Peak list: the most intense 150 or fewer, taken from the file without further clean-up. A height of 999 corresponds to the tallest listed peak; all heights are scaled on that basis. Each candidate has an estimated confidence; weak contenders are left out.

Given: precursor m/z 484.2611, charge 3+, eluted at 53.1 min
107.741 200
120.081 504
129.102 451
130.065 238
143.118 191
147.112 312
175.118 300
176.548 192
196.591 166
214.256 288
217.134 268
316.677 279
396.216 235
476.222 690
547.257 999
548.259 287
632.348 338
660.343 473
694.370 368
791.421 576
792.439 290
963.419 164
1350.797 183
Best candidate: FRGDALPFESLAK
Match probability: 0.90
Modified residues: none | Calculated mass: 1449.7616 Da | Precursor mass error: -0.1 ppm | Bond coverage: 5 of 12 | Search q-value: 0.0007 | Protein's organism: Aspergillus brasiliensis
Annotated peaks: 547.26 [b5], 476.22 [b4], 791.42 [y7], 120.08 [immonium F], 660.34 [b6], 129.10 [y1-H2O], 694.37 [y6], 632.35 [a6], 147.11 [y1], 548.26 [b5 iso1], 396.22 [y7++]

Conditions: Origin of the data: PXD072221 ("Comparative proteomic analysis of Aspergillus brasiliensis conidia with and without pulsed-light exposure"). Material from Aspergillus brasiliensis CBS 101740 was analysed. Recorded for this sample: strain: CBS 101740; material: conidia; treatment: untreated control; dose: 0 J/cm2. The proteins underwent trypsin digestion. Run on Q Exactive HF.